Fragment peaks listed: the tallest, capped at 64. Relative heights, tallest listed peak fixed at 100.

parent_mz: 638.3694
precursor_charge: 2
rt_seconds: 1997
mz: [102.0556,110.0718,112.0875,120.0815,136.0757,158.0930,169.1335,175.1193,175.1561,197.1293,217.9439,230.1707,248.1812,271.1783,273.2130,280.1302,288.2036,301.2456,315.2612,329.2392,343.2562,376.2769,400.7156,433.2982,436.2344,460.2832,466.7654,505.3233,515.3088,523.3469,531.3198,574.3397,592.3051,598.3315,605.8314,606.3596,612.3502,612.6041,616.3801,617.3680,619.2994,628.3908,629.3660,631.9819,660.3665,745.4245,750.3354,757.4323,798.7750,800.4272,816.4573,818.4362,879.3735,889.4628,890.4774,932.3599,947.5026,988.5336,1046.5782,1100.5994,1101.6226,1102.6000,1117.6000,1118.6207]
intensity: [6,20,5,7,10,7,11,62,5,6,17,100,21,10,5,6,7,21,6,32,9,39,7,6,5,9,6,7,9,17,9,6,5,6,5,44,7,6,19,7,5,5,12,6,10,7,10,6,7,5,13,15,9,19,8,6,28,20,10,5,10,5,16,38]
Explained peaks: 175.1193 y1, 288.2036 y2, 616.3801 y6, 745.4245 y7, 816.4573 y8, 947.5026 y9, 329.2392 b1, 460.2832 b2, 531.3198 b3, 660.3665 b4, 818.4362 b6, 889.4628 b7, 988.5336 b8, 1101.6226 b9, 158.0930 y1-NH3, 271.1783 y2-NH3, 800.4272 b6-H2O, 301.2456 a1, 629.3660 prec-H2O++, 102.0556 imm. E, 112.0875 imm. R-NH3, 230.1707 intact tag
Leading candidate: (tmt)-VMAEGTAVLR
Estimated confidence: 0.99
Also possible: none
Modified residues: a TMT 6/10/11-plex tag on the N-terminus
Chemical formula: C52[13C]4H99N14[15N]O16S
Error: +1.8 ppm
Matched intensity: 49%
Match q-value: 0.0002
Protein: MOB-like protein phocein (Mob4, Q9QYW3)
Position in protein: 2-11
Residues the ladder does not order: G5-T6

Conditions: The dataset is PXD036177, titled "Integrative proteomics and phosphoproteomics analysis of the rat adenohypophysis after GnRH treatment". Species sampled: Rattus norvegicus. The study asks how gonadotropin-releasing hormone (GnRH) stimulation changes protein abundance and protein phosphorylation in the rat adenohypophysis, in relation to FSH synthesis and secretion. Male rats received a GnRH analog (gonadorelin) or served as negative controls, three pooled replicates per group. Samples were TMT-labelled, combined, fractionated by high-pH HPLC and analysed for the proteome and an IMAC-enriched phosphoproteome. The sample: material: adenohypophysis; multiplexed conditions: negative control and GnRH (gonadorelin) treated. For digestion, trypsin was used. Acquisition details: instrument Q Exactive HF, fragmentation HCD.